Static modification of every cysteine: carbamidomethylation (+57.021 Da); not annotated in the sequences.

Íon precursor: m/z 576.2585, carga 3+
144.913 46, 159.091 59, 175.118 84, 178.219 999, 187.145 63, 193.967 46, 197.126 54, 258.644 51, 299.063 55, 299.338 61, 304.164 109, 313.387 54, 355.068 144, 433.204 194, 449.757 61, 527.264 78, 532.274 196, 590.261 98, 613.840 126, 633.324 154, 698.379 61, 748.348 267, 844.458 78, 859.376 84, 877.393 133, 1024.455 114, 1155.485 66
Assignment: [Acetyl]-ASK[GG]EMFEDTVEER - 99%
Formula: C71H111N19O29S
Theoretical neutral mass: 1725.7516 Da
Mass error: +1.2 ppm
Bond coverage: 9 of 12
Source protein: Histone-binding protein RBBP7 (RBBP7, Q16576)
Position in protein: 2-14
Organism: Homo sapiens
Precursor neutral mass: 1725.754 Da
Order not shown by the fragments: A1-E4
Annotation:
175.118 y1
304.164 y2
433.204 y3
532.274 y4
590.261 int SK[GG]EM
633.324 y5
748.348 y6
859.376 y7-H2O
877.393 y7
1024.455 y8
1155.485 y9

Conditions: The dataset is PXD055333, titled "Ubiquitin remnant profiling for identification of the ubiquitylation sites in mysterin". Material from Homo sapiens was analysed. Recorded for this sample: strain: HEK293T; material: cells; extract: K-ε-GG ubiquitin remnant peptide enrichment. The peptides result from digestion with trypsin. Spectra were acquired by HCD fragmentation; the instrument was Orbitrap Fusion Lumos.